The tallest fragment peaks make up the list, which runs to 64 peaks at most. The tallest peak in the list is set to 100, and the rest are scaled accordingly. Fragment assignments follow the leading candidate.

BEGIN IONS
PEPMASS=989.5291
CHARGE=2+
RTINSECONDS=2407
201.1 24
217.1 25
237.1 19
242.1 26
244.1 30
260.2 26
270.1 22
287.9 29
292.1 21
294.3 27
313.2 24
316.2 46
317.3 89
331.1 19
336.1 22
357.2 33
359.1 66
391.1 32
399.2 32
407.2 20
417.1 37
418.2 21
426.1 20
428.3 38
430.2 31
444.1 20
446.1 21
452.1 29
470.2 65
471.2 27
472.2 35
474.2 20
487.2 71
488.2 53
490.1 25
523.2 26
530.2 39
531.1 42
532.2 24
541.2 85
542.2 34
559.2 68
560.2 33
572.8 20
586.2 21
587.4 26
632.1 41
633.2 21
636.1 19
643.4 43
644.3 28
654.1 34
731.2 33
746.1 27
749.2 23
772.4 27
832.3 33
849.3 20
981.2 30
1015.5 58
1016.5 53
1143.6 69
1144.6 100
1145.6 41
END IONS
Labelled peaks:
b2	201.1
y2-H2O	242.1
y2	260.2
b3	316.2
y3	317.3
b4-H2O	399.2
b4	417.1
y4	430.2
b5-H2O	470.2
b5-H2O M+1	471.2
y5	487.2
b6-H2O	541.2
b6-H2O M+1	542.2
b6	559.2
b6 M+1	560.2
y11++	572.8
y6	586.2
y7	643.4
y12++	654.1
y14++	746.1
y8	772.4
y10	1015.5
y11	1143.6
Call: SIDTAAIYKNEEGVGIGIK
Assignment confidence: almost certain
Modifications: none
Elemental formula: C87H144N22O30
Mass error: +0.9 ppm
Share of listed intensity explained: 44%
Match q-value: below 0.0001
Protein: Glyoxal reductase (yvgN, O32210)
Residues: 47-65
Protein's organism: Bacillus subtilis
Residues the ladder does not order: S1-I2, N10-E11, I18-K19

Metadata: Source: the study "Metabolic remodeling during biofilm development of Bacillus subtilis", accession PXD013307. Sample: Bacillus subtilis subsp. subtilis NCIB 3610 = ATCC 6051 = DSM 10. Recorded for this sample: strain: NCIB 3610; material: pellicle biofilm cells; time: 32 h. The proteins underwent trypsin digestion. Fragmentation by HCD. MS2 resolution: low (0.5 m/z tolerance).